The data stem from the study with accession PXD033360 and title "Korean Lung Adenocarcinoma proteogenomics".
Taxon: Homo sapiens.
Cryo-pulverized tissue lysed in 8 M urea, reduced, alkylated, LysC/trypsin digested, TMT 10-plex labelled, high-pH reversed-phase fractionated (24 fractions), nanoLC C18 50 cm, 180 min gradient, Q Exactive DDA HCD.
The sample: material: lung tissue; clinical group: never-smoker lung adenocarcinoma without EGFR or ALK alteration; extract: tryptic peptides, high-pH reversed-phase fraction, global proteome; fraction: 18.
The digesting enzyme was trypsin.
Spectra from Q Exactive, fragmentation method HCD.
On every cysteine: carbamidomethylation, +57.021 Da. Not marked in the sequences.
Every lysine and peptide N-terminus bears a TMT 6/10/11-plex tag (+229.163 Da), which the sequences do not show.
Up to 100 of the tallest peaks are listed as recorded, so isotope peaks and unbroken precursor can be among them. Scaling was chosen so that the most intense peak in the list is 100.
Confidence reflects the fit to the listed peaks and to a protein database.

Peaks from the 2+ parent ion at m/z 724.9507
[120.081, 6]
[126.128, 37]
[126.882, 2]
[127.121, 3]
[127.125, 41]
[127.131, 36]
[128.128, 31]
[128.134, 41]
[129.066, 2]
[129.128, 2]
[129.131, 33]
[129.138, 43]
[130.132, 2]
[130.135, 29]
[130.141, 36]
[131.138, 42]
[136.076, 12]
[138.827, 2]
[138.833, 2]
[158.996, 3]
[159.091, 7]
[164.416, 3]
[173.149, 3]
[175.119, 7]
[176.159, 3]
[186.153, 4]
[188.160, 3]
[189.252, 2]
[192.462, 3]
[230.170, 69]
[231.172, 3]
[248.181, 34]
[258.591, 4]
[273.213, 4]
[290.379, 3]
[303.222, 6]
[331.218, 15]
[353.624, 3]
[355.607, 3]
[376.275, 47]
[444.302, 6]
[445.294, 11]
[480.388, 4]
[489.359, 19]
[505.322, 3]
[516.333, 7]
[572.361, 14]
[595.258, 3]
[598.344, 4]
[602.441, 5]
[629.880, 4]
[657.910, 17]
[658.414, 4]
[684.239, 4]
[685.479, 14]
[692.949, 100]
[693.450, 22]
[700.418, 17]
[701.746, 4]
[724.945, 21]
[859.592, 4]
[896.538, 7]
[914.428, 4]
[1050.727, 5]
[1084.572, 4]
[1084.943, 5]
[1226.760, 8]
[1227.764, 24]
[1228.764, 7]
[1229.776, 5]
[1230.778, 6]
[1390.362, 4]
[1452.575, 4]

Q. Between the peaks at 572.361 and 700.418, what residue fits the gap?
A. The observed gap, 128.057, agrees with the residue mass of glutamine (Q), 128.059.

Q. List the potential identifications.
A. TLQQM[+15.9949]LLK
Confidence: high, 99%

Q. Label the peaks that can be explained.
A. 376.275 = y(1)+ +K, 489.359 = y(2)+ +L, 602.441 = y(3)+ +L, 331.218 = b(1)+ +T, 444.302 = b(2)+ +L, 572.361 = b(3)+ +Q, 700.418 = b(4)+ +Q, 685.479 = y(4)-CH4SO+, 896.538 = b(6)-CH4SO+, 303.222 = a(1)+, 692.949 = parent-CH4SO++, 724.945 = parent++, 230.170 = intact tag, 126.128 = reporter ion, 127.121 = reporter ion, 127.125 = reporter ion, 127.131 = reporter ion, 128.128 = reporter ion, 128.134 = reporter ion, 129.128 = reporter ion, 129.131 = reporter ion, 129.138 = reporter ion, 130.132 = reporter ion, 130.135 = reporter ion, 130.141 = reporter ion, 131.138 = reporter ion, 231.172 = intact tag isotope, 693.450 = parent-CH4SO++ isotope

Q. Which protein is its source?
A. Inositol 1,4,5-trisphosphate-gated calcium channel ITPR3 (ITPR3, Q14573), residues 1668 to 1675.